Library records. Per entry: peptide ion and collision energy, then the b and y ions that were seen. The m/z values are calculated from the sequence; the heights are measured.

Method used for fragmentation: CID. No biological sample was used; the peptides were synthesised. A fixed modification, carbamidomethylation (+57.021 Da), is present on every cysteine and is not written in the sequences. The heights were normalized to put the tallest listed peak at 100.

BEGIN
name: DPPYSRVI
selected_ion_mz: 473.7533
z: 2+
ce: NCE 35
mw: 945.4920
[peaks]
213.087=21 (b2+)
231.170=2 (y2+)
310.140=8 (b3+)
319.187=1 (y5++)
358.672=11 (b6++)
367.713=100 (y6++)
387.271=4 (y3+)
408.206=25 (b7++)
416.240=38 (y7++)
474.303=1 (y4+)
560.235=1 (b5+)
637.367=15 (y5+)
716.336=4 (b6+)
734.420=95 (y6+)
815.405=11 (b7+)
831.472=1 (y7+)
END

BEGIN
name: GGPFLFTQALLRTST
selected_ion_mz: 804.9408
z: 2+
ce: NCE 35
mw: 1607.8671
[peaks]
308.145=5 (y3+)
359.171=2 (b4+)
445.259=1 (y8++)
464.246=41 (y4+)
472.255=10 (b5+)
577.330=25 (y5+)
619.324=10 (b6+)
651.372=77 (b12++)
690.414=11 (y6+)
699.393=1 (y12++)
701.896=100 (b13++)
720.372=4 (b7+)
745.412=73 (b14++)
747.919=6 (y13++)
761.452=9 (y7+)
848.430=5 (b8+)
889.510=6 (y8+)
919.467=8 (b9+)
990.558=14 (y9+)
1032.551=24 (b10+)
1137.626=18 (y10+)
1145.635=48 (b11+)
1250.710=4 (y11+)
1301.736=42 (b12+)
1397.779=1 (y12+)
1402.784=6 (b13+)
1489.816=1 (b14+)
END

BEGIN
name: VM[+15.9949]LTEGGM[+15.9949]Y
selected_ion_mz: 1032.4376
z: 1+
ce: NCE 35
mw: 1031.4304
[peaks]
329.117=4 (y2+)
360.195=5 (b3+)
386.138=3 (y3+)
443.159=18 (y4+)
461.243=7 (b4+)
572.202=61 (y5+)
590.285=31 (b5+)
647.307=11 (b6+)
673.250=60 (y6+)
704.328=23 (b7+)
786.334=100 (y7+)
851.364=82 (b8+)
933.369=8 (y8+)
END

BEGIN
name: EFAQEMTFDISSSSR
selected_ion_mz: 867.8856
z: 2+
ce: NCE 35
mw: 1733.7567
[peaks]
262.151=4 (y2+)
277.118=2 (b2+)
348.155=4 (b3+)
349.183=9 (y3+)
376.183=4 (y7++)
436.215=27 (y4+)
476.214=3 (b4+)
500.241=2 (y9++)
523.247=100 (y5+)
605.257=10 (b5+)
630.282=9 (y11++)
636.331=22 (y6+)
694.312=11 (y12++)
729.830=21 (y13++)
736.297=28 (b6+)
751.358=72 (y7+)
803.364=19 (y14++)
837.345=57 (b7+)
898.427=60 (y8+)
984.413=14 (b8+)
999.474=69 (y9+)
1099.440=17 (b9+)
1130.515=56 (y10+)
1212.524=30 (b10+)
1259.557=47 (y11+)
1299.556=25 (b11+)
1386.588=3 (b12+)
1387.616=11 (y12+)
1473.620=3 (b13+)
END

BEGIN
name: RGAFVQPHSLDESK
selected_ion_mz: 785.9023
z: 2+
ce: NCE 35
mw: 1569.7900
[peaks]
234.145=5 (y2+)
285.167=3 (b3+)
363.187=9 (y3+)
378.711=1 (b7++)
408.198=1 (y7++)
432.235=4 (b4+)
447.241=6 (b8++)
456.725=1 (y8++)
478.214=11 (y4+)
490.757=9 (b9++)
520.754=1 (y9++)
531.304=18 (b5+)
547.299=3 (b10++)
570.288=2 (y10++)
591.298=12 (y5+)
604.812=57 (b11++)
659.362=100 (b6+)
669.333=55 (b12++)
678.330=32 (y6+)
679.341=17 (y12++)
707.852=4 (y13++)
712.849=36 (b13++)
756.415=27 (b7+)
815.389=20 (y7+)
893.474=35 (b8+)
912.442=58 (y8+)
980.506=15 (b9+)
1040.501=5 (y9+)
1093.590=18 (b10+)
1139.569=2 (y10+)
1208.617=29 (b11+)
1286.638=1 (y11+)
1337.660=16 (b12+)
1357.675=1 (y12+)
1414.696=1 (y13+)
1424.692=2 (b13+)
END

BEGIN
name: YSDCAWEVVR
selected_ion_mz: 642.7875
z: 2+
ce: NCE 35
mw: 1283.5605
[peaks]
251.103=14 (b2+)
274.187=24 (y2+)
366.130=7 (b3+)
373.256=32 (y3+)
380.211=1 (y6++)
460.226=4 (y7++)
502.298=73 (y4+)
517.740=19 (y8++)
526.160=12 (b4+)
561.256=5 (y9++)
597.197=31 (b5+)
688.378=100 (y5+)
759.415=52 (y6+)
783.277=28 (b6+)
912.319=17 (b7+)
919.445=34 (y7+)
1011.388=20 (b8+)
1034.472=73 (y8+)
1110.456=26 (b9+)
1121.504=18 (y9+)
END

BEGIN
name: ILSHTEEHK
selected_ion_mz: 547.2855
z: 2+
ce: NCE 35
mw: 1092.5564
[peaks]
226.137=1 (b4++)
227.175=18 (b2+)
284.172=17 (y2+)
314.207=6 (b3+)
341.182=1 (b6++)
390.685=11 (y6++)
405.703=4 (b7++)
413.214=9 (y3+)
434.201=83 (y7++)
451.266=14 (b4+)
474.233=14 (b8++)
490.743=38 (y8++)
542.257=2 (y4+)
552.314=1 (b5+)
643.305=39 (y5+)
681.357=11 (b6+)
780.363=15 (y6+)
810.399=36 (b7+)
867.396=100 (y7+)
947.458=24 (b8+)
980.480=4 (y8+)
END

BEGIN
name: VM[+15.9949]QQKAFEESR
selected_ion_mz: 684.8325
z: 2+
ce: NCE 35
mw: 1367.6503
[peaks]
247.111=10 (b2+)
262.151=52 (y2+)
316.165=1 (b5++)
375.170=11 (b3+)
391.194=24 (y3+)
425.218=1 (b7++)
433.722=2 (y7++)
489.739=4 (b8++)
503.228=16 (b4+)
520.236=23 (y4+)
561.781=25 (y9++)
597.777=1 (b10++)
631.323=16 (b5+)
635.298=54 (y10++)
667.305=77 (y5+)
702.360=9 (b6+)
738.342=100 (y6+)
849.429=13 (b7+)
866.437=61 (y7+)
978.471=17 (b8+)
994.495=29 (y8+)
1107.514=33 (b9+)
1122.554=45 (y9+)
1194.546=2 (b10+)
END